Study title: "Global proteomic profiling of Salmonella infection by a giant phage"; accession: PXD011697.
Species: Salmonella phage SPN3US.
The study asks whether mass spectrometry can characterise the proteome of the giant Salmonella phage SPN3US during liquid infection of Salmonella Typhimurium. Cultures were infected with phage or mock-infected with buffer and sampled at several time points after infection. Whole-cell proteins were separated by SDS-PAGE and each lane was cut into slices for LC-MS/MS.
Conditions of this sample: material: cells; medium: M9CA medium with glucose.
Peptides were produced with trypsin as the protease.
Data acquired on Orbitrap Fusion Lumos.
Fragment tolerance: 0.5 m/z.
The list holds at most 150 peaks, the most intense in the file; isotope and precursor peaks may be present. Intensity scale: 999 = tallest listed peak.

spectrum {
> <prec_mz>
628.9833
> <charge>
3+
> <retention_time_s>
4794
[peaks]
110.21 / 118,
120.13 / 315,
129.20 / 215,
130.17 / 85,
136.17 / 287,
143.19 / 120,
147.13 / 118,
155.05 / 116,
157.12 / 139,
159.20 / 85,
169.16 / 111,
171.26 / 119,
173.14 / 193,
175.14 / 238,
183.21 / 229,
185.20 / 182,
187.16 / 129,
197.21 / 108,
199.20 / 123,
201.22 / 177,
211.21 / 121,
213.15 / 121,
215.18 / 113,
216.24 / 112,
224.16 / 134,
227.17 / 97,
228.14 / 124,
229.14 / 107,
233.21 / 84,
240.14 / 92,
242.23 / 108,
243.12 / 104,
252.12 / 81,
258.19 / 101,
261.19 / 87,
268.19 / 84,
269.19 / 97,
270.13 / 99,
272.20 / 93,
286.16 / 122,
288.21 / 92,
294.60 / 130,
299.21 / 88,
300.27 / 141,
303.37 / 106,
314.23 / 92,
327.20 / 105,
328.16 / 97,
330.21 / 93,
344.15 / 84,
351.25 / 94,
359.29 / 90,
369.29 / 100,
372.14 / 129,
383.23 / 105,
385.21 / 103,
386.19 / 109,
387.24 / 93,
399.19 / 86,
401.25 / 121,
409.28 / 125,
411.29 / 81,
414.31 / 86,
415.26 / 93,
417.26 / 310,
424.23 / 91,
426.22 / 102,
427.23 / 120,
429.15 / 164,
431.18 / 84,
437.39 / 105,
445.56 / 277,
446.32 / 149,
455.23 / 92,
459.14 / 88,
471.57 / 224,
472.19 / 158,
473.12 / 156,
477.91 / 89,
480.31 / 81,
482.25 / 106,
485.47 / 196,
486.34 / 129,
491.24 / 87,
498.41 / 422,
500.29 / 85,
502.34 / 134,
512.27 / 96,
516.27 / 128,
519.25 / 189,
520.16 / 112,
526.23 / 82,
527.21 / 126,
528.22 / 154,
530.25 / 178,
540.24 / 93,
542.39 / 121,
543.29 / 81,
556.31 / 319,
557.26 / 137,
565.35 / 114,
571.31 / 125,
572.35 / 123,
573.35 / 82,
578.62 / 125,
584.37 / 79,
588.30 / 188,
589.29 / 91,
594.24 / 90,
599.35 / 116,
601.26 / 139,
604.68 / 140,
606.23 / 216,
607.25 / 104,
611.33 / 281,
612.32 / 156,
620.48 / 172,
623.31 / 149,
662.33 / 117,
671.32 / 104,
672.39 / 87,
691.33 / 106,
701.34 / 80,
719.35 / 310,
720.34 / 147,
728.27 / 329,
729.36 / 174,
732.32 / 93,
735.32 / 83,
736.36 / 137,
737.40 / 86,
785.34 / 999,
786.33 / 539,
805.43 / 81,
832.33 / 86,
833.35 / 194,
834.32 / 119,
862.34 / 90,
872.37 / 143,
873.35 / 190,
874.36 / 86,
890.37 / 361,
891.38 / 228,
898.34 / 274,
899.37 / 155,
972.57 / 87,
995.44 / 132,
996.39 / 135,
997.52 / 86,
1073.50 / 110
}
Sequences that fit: {"RTNFSLNGPLGGDFSFR": "confident, 99%"}
PTMs: none; Theoretical neutral mass: 1883.9278 Da; Share of listed intensity explained: 33%; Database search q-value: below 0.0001; Measured neutral mass: 1883.928 Da
Fragment ions: 120.13 [Imm-F], 175.14 [y1], 240.14 [b2-H2O], 258.19 [b2], 344.15 [a3], 372.14 [b3], 417.26 [b7 2+], 498.41 [y9 2+], 519.25 [b4], 556.31 [y4], 557.26 [y4 M+1], 588.30 [b5-H2O], 589.29 [b5-H2O M+1], 606.23 [b5], 607.25 [b5 M+1], 671.32 [y5], 701.34 [b6-H2O], 719.35 [b6], 720.34 [b6 M+1], 728.27 [y6], 729.36 [y6 M+1], 785.34 [y7], 786.33 [y7 M+1], 833.35 [b7], 834.32 [b7 M+1], 890.37 [b8], 891.38 [b8 M+1], 898.34 [y8], 899.37 [y8 M+1], 995.44 [y9]